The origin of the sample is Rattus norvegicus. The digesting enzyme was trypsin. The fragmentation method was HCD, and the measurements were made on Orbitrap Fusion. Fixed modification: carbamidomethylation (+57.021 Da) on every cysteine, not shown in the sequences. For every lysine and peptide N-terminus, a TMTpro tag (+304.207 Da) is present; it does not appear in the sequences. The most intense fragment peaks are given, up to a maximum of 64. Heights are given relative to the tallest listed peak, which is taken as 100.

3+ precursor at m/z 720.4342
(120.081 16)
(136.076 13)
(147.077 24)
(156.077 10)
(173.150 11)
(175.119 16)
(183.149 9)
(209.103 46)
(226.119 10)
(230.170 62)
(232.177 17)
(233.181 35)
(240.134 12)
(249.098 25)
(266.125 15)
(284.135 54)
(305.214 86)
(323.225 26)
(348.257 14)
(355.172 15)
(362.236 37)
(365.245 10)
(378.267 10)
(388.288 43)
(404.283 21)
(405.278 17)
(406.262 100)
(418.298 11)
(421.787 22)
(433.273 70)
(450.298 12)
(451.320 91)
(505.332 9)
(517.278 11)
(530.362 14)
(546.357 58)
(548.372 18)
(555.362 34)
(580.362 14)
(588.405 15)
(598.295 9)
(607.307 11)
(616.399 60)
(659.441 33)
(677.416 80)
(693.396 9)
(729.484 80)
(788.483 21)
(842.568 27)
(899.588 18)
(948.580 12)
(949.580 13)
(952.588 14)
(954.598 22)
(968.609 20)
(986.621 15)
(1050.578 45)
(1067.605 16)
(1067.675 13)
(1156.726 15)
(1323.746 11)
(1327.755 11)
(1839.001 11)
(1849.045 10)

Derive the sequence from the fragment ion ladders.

Precursor m/z 720.4342 at 3+ works out to 2158.281 Da neutral mass.

y series, read from the C-terminus, starting from water plus a proton (19.018):
y1 451.320: +432.302 = K(+304.21)
y2 580.362: +129.042 = E
y3 677.416: +97.054 = P
Between the last y ion and the whole peptide (MH+): 1481.87 = a stretch of undetermined residues

b fragments, read from the N-terminus, starting with one proton (1.007):
b1 362.236: +361.229 = G with the terminal +304.21
b2 433.273: +71.037 = A
b3 546.357: +113.084 = L/I
b4 659.441: +113.084 = L/I
b5 788.483: +129.042 = E
b7 1050.578: +262.095 = possibly D + F, or M + M (order not shown)

Between the cleavages of b 1050.578 and y 677.416, by the precursor mass: 432.30 = K(+304.21)

Combined: GALLE{262.095}KPEK. These steps give only the mass of each gap. I and L are not distinguished.

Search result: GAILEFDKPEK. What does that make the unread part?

262.095: FD, 262.095 by calculation
Its calculated mass is 2158.282 Da, and the precursor gives 2158.281.

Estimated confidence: firm
Peak labels:
| m/z | ion |
|---|---|
| 451.320 | y1 |
| 580.362 | y2 |
| 677.416 | y3 |
| 555.362 | y4++ |
| 362.236 | b1 |
| 433.273 | b2 |
| 546.357 | b3 |
| 659.441 | b4 |
| 788.483 | b5 |
| 1050.578 | b7 |
| 405.278 | a2 |
| 120.081 | Imm-F |
| 305.214 | cleaved tag |